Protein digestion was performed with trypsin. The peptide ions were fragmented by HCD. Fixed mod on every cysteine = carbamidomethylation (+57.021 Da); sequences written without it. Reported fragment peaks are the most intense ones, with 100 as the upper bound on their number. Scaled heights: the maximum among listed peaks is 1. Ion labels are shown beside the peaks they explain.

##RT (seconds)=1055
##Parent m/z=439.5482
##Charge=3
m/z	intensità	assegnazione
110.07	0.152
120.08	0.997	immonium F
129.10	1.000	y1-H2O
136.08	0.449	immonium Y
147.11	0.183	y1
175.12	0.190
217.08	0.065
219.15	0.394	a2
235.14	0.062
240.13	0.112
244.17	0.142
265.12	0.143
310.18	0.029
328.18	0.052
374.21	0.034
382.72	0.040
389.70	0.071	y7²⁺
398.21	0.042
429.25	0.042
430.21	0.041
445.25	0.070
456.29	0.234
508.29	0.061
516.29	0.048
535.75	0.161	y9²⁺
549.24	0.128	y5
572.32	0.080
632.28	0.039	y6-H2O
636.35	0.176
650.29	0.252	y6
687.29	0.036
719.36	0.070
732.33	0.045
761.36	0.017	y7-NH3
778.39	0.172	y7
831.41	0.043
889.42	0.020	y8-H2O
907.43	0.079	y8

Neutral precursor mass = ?
Computed: 1315.623 Da. Method: (m/z − 1.00728) × 3.

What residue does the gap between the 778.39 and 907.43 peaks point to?
Here the gap is 129.04, a match for glutamate (E) with its residue mass of 129.04.

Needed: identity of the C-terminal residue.
Lysine, symbol K.

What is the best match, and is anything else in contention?
- FVYEKTGGCQK (confidence 99%)

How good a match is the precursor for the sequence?
Computed m/z 439.5483, giving -0.2 ppm error.